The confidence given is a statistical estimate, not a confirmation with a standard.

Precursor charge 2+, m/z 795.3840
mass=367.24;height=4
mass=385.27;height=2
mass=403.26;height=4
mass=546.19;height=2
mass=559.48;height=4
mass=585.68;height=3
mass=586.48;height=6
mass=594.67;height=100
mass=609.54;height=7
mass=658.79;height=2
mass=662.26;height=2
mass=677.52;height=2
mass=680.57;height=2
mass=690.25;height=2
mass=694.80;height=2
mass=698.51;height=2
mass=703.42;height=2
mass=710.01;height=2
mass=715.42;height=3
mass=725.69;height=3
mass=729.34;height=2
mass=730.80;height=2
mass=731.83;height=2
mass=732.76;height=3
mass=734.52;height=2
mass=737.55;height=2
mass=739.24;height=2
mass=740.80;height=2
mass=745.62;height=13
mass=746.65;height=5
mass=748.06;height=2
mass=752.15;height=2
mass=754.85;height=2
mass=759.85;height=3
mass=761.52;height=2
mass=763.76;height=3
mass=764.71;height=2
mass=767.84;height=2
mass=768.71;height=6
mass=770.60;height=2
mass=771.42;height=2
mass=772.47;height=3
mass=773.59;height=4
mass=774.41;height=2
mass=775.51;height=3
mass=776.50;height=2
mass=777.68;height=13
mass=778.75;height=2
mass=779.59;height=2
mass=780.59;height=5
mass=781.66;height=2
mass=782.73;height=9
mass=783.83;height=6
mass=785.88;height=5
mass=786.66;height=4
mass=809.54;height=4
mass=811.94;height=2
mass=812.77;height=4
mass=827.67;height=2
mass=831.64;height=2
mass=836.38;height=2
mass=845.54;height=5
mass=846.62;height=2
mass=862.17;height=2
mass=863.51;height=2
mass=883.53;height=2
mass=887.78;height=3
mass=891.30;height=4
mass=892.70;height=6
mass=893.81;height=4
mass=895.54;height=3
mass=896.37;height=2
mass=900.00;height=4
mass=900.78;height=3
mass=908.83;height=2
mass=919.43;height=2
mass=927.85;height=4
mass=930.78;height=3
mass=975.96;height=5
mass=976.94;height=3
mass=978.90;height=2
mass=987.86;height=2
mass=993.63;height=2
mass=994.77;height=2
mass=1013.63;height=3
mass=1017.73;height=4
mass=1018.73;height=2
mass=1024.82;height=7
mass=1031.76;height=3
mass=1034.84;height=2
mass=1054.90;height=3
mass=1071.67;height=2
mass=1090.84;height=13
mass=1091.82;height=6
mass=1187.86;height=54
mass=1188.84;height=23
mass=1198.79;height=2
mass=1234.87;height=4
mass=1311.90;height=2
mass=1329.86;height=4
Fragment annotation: 594.67 y11++, 1187.86 y11, 1188.84 y11 13C, 745.62 y7, 1090.84 y10, 892.70 y8, 1091.82 y10 13C, 845.54 b8, 746.65 y7 13C, 559.48 y6, 403.26 b4, 893.81 y8 13C, 1329.86 b12, 1013.63 b9-H2O, 698.51 b7, 1198.79 b11-H2O, 846.62 b8 13C, 385.27 b4-H2O, 993.63 y9, 680.57 b7-H2O
Possible identities:
1. EGSEPPTFWNALGGK (near certain)
Mods: none
Molecular formula: C72H104N18O23
Precursor error: +0.8 ppm
Backbone bonds with an ion: 7 of 14
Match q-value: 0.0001
Protein match: HP domain-containing protein (SELMODRAFT_177604, D8S7L1)
Residues: 594-608
Protein's organism: Selaginella moellendorffii

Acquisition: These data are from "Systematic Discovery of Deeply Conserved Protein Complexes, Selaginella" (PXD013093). The biological material was derived from Selaginella moellendorffii. Sample conditions: run type: fraction series; material: green tissue; extract: native protein extract, size exclusion chromatography; fraction: SEC fraction 20. For digestion, trypsin was used. Spectrometer: Orbitrap Fusion Lumos. Fragment m/z values are accurate only to about 0.5.